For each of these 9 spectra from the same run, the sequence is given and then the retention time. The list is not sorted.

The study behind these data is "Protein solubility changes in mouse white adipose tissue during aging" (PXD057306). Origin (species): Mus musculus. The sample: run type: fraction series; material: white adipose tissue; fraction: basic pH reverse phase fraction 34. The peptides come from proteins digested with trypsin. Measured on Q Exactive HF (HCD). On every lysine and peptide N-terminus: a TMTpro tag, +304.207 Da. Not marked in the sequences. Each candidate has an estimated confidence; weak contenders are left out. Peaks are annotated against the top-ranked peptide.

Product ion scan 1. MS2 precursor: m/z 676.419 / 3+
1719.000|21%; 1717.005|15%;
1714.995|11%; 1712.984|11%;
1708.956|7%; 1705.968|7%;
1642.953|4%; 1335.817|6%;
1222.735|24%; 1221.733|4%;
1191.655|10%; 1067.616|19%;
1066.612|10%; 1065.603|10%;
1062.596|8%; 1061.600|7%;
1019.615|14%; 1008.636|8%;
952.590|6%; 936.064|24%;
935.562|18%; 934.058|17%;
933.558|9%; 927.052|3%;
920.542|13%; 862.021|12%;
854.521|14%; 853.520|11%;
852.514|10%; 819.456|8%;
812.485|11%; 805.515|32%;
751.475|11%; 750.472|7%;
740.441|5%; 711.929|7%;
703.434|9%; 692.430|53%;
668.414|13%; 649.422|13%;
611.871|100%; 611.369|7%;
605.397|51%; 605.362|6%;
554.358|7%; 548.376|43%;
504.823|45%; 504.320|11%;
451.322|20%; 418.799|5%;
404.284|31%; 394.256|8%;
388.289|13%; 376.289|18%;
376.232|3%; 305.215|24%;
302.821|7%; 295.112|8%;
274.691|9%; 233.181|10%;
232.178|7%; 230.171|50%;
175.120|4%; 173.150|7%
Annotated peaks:
  451.322 y1
  548.376 y2
  274.691 y2++
  605.397 y3
  692.430 y4
  805.515 y5
  920.542 y6
  1019.615 y7
  1191.655 y9
  812.485 y10++
  404.284 b1
  418.799 b2++
  1008.636 b4
  504.823 b4++
  554.358 b5++
  1222.735 b6
  611.871 b6++
  1335.817 b7
  668.414 b7++
  711.929 b8++
  740.441 b9++
  394.256 y5-H2O++
  376.289 a1
  605.362 int. KGD
  305.215 tag ion
Peptide: VKGDVDISGPK
Posterior probability: 99%
tR = 33.8 min

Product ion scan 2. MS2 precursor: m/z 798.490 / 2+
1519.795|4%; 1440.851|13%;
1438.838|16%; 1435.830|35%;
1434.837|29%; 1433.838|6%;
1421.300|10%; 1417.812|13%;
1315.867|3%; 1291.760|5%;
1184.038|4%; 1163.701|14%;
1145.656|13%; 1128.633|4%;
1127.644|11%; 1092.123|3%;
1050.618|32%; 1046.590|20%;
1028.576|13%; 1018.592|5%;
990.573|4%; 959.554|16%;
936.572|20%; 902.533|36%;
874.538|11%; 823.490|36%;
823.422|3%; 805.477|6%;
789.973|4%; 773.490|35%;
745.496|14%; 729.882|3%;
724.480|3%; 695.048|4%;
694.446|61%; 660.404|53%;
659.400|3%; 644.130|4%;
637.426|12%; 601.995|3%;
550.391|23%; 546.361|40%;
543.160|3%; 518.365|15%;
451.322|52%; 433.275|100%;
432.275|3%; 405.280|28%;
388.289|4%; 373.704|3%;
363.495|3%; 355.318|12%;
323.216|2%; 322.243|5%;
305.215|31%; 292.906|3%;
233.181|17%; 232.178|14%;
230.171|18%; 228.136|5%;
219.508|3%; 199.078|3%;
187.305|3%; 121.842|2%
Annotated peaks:
  451.322 y1
  550.391 y2
  637.426 y3
  694.446 y4
  823.490 y5
  936.572 y6
  1050.618 y7
  1163.701 y8
  433.275 b1
  546.361 b2
  660.404 b3
  773.490 b4
  902.533 b5
  959.554 b6
  1046.590 b7
  1145.656 b8
  805.477 y5-H2O
  1028.576 b7-H2O
  1127.644 b8-H2O
  1128.633 b8-NH3
  405.280 a1
  518.365 a2
  745.496 a4
  874.538 a5
  1018.592 a7
  789.973 precursor-NH3++
  228.136 int. IN
  305.215 tag ion
Peptide: QINLEGSVK
Posterior probability: 99%
tR = 38.6 min

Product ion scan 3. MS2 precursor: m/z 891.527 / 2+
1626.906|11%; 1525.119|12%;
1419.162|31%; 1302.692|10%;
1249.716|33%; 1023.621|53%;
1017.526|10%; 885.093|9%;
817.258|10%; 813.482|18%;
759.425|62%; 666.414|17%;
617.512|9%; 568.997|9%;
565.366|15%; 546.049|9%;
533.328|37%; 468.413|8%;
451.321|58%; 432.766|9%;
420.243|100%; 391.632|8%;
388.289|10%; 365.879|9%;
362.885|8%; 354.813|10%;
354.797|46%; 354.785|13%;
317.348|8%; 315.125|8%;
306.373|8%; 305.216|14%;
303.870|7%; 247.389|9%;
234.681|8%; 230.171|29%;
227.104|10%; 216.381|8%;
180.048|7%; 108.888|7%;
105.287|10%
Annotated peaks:
  451.321 y1
  565.366 y2
  666.414 y3
  813.482 y4
  1023.621 y6
  1249.716 y8
  420.243 b1
  533.328 b2
  759.425 b4
  227.104 int. PE
  305.216 tag ion
Peptide: DLPEPLFTNK
Posterior probability: 99%
tR = 61.1 min

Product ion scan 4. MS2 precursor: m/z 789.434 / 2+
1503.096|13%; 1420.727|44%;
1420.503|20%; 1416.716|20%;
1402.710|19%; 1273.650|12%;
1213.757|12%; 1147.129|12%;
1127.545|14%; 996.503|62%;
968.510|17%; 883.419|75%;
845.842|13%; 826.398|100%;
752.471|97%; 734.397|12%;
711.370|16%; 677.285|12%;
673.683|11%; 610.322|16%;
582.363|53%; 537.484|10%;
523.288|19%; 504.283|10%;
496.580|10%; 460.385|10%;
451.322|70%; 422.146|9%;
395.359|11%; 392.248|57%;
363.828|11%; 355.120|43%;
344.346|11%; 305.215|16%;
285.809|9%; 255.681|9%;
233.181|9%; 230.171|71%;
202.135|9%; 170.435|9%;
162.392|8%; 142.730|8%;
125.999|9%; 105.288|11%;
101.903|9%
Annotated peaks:
  451.322 y1
  582.363 y2
  752.471 y4
  392.248 b1
  523.288 b2
  610.322 b3
  711.370 b4
  826.398 b5
  883.419 b6
  996.503 b7
  1127.545 b8
  968.510 a7
  305.215 tag ion
Peptide: SMSTDGLMK
Posterior probability: 99%
tR = 36.6 min

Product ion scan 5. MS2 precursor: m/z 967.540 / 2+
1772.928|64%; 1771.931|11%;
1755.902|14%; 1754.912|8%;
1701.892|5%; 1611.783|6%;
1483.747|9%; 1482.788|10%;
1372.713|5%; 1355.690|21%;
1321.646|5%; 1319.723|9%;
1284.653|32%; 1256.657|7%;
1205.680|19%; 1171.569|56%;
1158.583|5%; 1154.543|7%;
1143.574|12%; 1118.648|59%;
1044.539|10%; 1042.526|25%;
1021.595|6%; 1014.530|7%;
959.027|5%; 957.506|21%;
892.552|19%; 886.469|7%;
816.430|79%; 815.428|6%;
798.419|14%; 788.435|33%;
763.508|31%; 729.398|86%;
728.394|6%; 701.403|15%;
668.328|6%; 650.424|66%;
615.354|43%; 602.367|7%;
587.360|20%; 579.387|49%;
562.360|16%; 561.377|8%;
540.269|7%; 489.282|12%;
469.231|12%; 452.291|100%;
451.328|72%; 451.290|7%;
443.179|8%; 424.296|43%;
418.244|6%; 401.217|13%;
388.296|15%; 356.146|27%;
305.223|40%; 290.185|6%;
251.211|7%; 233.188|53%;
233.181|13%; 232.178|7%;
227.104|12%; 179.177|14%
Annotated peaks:
  451.328 y1
  579.387 y2
  650.424 y3
  763.508 y4
  892.552 y5
  1021.595 y6
  1118.648 y7
  1205.680 y8
  1319.723 y9
  1482.788 y10
  452.291 b1
  615.354 b2
  729.398 b3
  816.430 b4
  1042.526 b6
  1171.569 b7
  1284.653 b8
  1355.690 b9
  1483.747 b10
  561.377 y2-H2O
  562.360 y2-NH3
  798.419 b4-H2O
  1154.543 b7-NH3
  424.296 a1
  587.360 a2
  701.403 a3
  788.435 a4
  1014.530 a6
  1143.574 a7
  1256.657 a8
  959.027 precursor-NH3++
  227.104 int. PE
  356.146 int. PEE
  443.179 int. SPEE
  469.231 int. PEEL
  540.269 int. PEELA
  668.328 int. PEELAQ
Peptide: FYNSPEELAQK
Posterior probability: 99%
tR = 50.3 min

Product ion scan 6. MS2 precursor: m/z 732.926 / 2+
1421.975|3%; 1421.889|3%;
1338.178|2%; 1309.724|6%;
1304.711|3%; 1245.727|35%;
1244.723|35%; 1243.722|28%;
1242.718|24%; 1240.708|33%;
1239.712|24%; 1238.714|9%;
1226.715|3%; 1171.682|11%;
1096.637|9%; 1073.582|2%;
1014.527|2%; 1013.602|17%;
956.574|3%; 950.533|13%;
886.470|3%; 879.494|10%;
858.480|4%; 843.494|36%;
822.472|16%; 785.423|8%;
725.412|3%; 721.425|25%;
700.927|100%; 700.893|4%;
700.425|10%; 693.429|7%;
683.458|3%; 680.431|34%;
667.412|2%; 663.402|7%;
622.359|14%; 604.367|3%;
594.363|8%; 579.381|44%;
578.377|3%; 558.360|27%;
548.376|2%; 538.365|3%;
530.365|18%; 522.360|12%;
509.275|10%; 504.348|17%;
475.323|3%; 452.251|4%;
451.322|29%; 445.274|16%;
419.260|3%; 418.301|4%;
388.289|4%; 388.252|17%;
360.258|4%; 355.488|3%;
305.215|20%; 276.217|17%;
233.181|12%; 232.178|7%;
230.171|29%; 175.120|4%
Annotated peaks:
  451.322 y1
  522.360 y2
  579.381 y3
  680.431 y4
  843.494 y5
  956.574 y6
  1013.602 y7
  452.251 b1
  509.275 b2
  622.359 b3
  785.423 b4
  886.470 b5
  1014.527 b7
  504.348 y2-H2O
  663.402 y4-NH3
  445.274 b2-CH4SO
  558.360 b3-CH4SO
  721.425 b4-CH4SO
  822.472 b5-CH4SO
  879.494 b6-CH4SO
  950.533 b7-CH4SO
  594.363 a3
  858.480 a5
  700.927 precursor-CH4SO++
  305.215 tag ion
Peptide: M(ox)GIYTGAK
Posterior probability: 99%
tR = 23.5 min

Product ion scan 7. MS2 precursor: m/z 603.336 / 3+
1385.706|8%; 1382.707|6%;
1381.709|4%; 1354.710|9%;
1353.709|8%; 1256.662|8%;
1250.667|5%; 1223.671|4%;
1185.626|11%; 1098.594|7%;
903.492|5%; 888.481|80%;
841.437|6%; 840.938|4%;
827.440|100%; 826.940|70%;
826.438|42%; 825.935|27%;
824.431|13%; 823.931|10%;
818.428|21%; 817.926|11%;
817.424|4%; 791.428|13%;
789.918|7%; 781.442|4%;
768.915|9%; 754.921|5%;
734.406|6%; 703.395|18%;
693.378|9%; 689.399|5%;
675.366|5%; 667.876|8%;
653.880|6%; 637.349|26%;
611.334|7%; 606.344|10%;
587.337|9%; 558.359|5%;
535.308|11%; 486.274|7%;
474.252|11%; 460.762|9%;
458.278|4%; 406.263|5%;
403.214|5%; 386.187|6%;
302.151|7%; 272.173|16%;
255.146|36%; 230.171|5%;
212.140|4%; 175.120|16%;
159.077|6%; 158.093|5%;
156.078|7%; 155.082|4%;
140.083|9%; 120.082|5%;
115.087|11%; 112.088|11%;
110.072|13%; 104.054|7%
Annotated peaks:
  175.120 y1
  272.173 y2
  403.214 y3
  474.252 y4
  587.337 y5
  734.406 y6
  791.428 y7
  888.481 y8
  637.349 y12++
  406.263 b1
  535.308 b2
  606.344 b3
  693.378 b4
  460.762 b6++
  611.334 b9++
  667.876 b10++
  703.395 b11++
  768.915 b12++
  158.093 y1-NH3
  255.146 y2-NH3
  386.187 y3-NH3
  1098.594 y10-NH3
  1185.626 y11-NH3
  1256.662 y12-NH3
  1385.706 y13-NH3
  675.366 b4-H2O
  903.492 b6-NH3
  155.082 int. PG
  159.077 int. AS
  302.151 int. PGF
  486.274 int. PGFLA
  104.054 imm. M
  112.088 imm. R-NH3
  120.082 imm. F
Peptide: TEASARPGFLAMPR
Posterior probability: 99%
tR = 33.9 min

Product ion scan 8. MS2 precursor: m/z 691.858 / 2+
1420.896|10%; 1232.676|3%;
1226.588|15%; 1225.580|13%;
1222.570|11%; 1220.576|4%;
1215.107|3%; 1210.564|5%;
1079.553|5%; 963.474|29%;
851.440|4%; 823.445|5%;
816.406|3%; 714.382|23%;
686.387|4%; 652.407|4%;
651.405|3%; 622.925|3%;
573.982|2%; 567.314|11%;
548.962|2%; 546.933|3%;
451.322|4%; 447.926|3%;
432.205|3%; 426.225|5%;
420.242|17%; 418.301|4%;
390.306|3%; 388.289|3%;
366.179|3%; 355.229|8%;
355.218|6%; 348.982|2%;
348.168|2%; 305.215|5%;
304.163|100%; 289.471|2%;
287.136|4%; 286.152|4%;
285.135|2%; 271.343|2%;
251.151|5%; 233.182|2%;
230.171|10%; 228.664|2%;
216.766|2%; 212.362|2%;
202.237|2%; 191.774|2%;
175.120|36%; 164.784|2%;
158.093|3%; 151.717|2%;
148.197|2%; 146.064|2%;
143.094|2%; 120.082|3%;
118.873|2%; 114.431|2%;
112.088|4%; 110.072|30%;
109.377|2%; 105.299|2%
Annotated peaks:
  175.120 y1
  304.163 y2
  816.406 y6
  963.474 y7
  420.242 b1
  567.314 b2
  714.382 b3
  851.440 b4
  426.225 b4++
  1079.553 b6
  158.093 y1-NH3
  286.152 y2-H2O
  287.136 y2-NH3
  686.387 a3
  823.445 a4
  251.151 int. HL
  285.135 int. FH
  366.179 int. HLD
  432.205 int. FFH
  110.072 imm. H
  112.088 imm. R-NH3
  120.082 imm. F
  305.215 tag ion
Peptide: DFFHLDER
Posterior probability: 98%
tR = 40.3 min

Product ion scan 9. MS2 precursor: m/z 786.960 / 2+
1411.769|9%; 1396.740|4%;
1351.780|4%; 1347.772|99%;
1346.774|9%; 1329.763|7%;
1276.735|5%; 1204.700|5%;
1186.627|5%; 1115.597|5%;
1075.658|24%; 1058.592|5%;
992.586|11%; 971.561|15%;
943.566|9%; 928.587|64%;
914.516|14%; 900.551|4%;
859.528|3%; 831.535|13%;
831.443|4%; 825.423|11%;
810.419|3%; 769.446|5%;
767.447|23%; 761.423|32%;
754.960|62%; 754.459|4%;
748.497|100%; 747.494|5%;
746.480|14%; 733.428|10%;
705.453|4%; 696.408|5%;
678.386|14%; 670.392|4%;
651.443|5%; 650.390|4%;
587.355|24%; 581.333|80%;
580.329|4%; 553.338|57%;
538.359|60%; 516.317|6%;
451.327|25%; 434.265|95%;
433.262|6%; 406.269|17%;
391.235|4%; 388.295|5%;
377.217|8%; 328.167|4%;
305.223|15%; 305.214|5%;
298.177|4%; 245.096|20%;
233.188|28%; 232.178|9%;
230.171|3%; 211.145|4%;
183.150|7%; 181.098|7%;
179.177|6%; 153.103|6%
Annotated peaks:
  451.327 y1
  538.359 y2
  651.443 y3
  748.497 y4
  992.586 y6
  434.265 b1
  581.333 b2
  678.386 b3
  825.423 b4
  831.535 y5-CH4SO
  928.587 y6-CH4SO
  1075.658 y7-CH4SO
  761.423 b4-CH4SO
  971.561 b6-CH4SO
  1058.592 b7-CH4SO
  406.269 a1
  553.338 a2
  650.390 a3
  754.960 precursor-CH4SO++
  183.150 int. PI-CO
  211.145 int. PI
  245.096 int. PM(ox)
  298.177 int. PIS
Peptide: EFPM(ox)PISK
Posterior probability: 90%
tR = 42.3 min